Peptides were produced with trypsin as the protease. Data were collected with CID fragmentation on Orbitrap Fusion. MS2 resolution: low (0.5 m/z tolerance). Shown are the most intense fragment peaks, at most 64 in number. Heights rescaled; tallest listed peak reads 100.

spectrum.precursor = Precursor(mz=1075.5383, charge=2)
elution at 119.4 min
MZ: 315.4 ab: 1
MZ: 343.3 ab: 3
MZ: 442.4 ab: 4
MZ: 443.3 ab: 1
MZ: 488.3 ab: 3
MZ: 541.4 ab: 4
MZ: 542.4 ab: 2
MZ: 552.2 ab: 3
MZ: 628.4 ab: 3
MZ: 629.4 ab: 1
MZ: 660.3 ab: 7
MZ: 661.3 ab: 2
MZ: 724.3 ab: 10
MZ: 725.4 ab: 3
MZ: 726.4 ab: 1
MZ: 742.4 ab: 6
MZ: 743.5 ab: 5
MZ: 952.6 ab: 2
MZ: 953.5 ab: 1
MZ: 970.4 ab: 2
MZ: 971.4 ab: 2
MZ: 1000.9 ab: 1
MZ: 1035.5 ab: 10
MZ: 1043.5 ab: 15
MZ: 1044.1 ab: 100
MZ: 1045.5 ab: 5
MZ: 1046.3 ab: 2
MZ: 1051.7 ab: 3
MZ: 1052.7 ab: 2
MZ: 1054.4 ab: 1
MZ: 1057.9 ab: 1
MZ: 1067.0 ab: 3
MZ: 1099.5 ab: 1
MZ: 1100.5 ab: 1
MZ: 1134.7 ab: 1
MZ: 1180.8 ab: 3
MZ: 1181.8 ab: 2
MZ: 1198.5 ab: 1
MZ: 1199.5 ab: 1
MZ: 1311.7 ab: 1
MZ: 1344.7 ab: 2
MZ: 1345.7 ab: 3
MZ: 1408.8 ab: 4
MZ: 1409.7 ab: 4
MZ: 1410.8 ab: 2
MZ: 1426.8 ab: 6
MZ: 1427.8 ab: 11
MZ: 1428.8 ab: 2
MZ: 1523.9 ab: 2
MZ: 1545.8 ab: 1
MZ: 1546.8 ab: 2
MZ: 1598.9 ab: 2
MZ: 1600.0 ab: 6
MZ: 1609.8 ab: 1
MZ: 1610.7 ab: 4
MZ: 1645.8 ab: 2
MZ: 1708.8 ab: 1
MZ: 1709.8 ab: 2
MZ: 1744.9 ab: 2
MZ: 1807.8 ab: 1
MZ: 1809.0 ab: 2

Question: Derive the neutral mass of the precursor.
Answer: (m/z − 1.00728) × 2 = 2149.062 Da.

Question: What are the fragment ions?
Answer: 552.2 [y4], 724.3 [y6 +GD], 343.3 [b1 +(+229.16)-I], 442.4 [b2 +V], 541.4 [b3 +V], 628.4 [b4 +S], 742.4 [b5 +N], 1051.7 [b8 +PIV], 1180.8 [b9 +E], 1311.7 [b10 +M], 1426.8 [b11 +D], 1598.9 [b13 +GD], 1409.7 [b11-NH3], 1709.8 [b14-H2O], 443.3 [b2+i], 542.4 [b3+i], 629.4 [b4+i], 1052.7 [b8+i], 1181.8 [b9+i], 1410.8 [b11-NH3+i]

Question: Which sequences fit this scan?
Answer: {"(+229.16)-IVVSNPIVEMDGDEM(+15.99)TR": "firm"}

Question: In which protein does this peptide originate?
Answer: Isocitrate dehydrogenase [NADP] (PAPYR_1538, A0ABQ8USP9), residues 6 to 22.

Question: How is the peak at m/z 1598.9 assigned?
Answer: The ion b13 gives the peak at m/z 1598.9; it corresponds to the first 13 residues (IVVSNPIVEMDGD), charge 1+.